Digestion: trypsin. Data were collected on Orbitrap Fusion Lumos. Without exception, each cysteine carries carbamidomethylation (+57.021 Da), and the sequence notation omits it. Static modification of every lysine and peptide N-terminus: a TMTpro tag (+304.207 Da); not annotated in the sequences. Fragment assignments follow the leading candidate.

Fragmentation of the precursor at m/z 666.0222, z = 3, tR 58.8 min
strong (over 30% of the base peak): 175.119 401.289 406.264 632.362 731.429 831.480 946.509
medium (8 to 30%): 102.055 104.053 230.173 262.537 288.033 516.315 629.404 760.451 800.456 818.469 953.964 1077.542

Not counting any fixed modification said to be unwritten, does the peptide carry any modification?
Negative.

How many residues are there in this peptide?
Residues: 15.

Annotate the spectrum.
102.055	imm(E)
104.053	imm(M)
175.119	y1
401.289	y3
406.264	b1
516.315	y4
629.404	y5
632.362	b3
731.429	b4
760.451	y6
800.456	b5-18
818.469	b5
831.480	y7
946.509	y8
1077.542	y9

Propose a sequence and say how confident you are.
TPEVSTMDAMLDLIR 0.99

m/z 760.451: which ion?
The peak at m/z 760.451 is y6: the last 6 residues (MLDLIR), charge 1+.

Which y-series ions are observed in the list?
y1, y3, y4, y5, y6, y7, y8 and y9.

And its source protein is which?
Excitatory amino acid transporter 3 (Slc1a1, P51906), residues 133 to 147.